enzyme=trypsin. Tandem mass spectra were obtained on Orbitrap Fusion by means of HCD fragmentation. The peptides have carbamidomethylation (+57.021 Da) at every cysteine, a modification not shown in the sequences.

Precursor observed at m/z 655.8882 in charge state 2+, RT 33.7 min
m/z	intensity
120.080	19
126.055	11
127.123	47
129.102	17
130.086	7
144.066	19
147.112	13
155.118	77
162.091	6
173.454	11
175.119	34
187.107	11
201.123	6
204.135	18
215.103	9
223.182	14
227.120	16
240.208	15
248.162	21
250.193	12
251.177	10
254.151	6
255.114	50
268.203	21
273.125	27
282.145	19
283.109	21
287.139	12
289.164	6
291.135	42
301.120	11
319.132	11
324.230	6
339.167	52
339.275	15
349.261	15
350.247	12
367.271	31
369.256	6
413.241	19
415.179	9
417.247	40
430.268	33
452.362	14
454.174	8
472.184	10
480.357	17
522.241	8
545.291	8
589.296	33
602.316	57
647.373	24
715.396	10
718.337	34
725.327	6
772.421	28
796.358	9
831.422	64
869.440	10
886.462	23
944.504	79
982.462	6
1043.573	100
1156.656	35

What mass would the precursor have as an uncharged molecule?
Applying (m/z − 1.00728) × 2 yields 1309.762 Da.

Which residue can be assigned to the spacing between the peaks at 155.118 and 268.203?
Here the gap is 113.085, a match for leucine or isoleucine (L/I) with its residue mass of 113.084.

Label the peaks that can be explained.
127.123: a1, 155.118: b1, 175.119: y1, 240.208: a2, 250.193: b2-H2O, 251.177: b2-NH3, 268.203: b2, 287.139: y2-NH3, 339.275: a3, 349.261: b3-H2O, 350.247: b3-NH3, 367.271: b3, 413.241: int(IIEG), 415.179: int(IEGD), 417.247: y3, 452.362: a4, 480.357: b4, 589.296: y5, 647.373: parent-NH3²⁺, 718.337: y6, 831.422: y7, 944.504: y8, 1043.573: y9, 1156.656: y10

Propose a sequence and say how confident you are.
(+26.02)-KLVIIEGDLER, highly likely, 90%

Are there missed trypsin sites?
1: after K1.

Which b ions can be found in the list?
b1, b2, b3 and b4.